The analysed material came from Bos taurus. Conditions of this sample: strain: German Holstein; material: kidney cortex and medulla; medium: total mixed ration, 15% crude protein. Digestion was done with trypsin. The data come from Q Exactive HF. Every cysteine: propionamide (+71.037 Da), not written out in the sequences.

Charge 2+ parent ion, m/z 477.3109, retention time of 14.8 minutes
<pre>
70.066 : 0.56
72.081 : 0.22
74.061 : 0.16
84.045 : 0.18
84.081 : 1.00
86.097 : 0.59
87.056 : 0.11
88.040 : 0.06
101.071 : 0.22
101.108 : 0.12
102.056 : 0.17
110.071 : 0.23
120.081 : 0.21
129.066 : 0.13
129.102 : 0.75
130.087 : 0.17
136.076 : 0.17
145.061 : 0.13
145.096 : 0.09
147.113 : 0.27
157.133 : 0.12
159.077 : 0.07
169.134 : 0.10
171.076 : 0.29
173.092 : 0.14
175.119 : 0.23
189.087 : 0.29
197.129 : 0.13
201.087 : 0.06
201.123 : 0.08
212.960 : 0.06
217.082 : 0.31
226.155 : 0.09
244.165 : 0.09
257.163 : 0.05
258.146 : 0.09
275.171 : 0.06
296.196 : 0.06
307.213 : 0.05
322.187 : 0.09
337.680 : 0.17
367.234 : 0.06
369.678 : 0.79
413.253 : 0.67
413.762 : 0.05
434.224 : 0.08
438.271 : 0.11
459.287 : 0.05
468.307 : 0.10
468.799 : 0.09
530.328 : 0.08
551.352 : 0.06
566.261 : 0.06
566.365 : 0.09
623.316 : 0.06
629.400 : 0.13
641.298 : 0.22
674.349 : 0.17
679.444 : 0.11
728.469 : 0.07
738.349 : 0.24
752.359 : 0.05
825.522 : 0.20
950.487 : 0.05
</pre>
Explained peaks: 147.113 -> y(1) +K; 275.171 -> y(2) +Q; 459.287 -> y(4) +AI; 530.328 -> y(5) +A; 629.400 -> y(6) +V; 728.469 -> y(7) +V; 825.522 -> y(8) +P; 226.155 -> b(2) +KP; 566.365 -> b(6); 679.444 -> b(7) +I; 129.102 -> y(1)-H2O; 130.087 -> y(1)-NH3; 257.163 -> y(2)-H2O; 258.146 -> y(2)-NH3; 307.213 -> b(3)-H2O; 101.108 -> a(1); 468.307 -> prec-H2O(2+); 468.799 -> prec-NH3(2+); 296.196 -> int. PVV; 367.234 -> int. PVVA; 438.271 -> int. PVVAA; 551.352 -> int. PVVAAI; 70.066 -> P immonium; 72.081 -> V immonium; 84.045 -> Q-NH3 immonium; 84.081 -> K-NH3 immonium; 86.097 -> L/I immonium; 101.071 -> Q immonium
Top hit: KPVVAAIQK [99%]
Chemical formula: C44H80N12O11; Theoretical neutral mass: 952.6070 Da; Bonds covered: 8 of 8; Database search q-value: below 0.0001; Protein match: Peroxisomal bifunctional enzyme (EHHADH, A0AAA9SND8); Residues: 88-96; Neutral mass: 952.607 Da; Order not shown by the fragments: none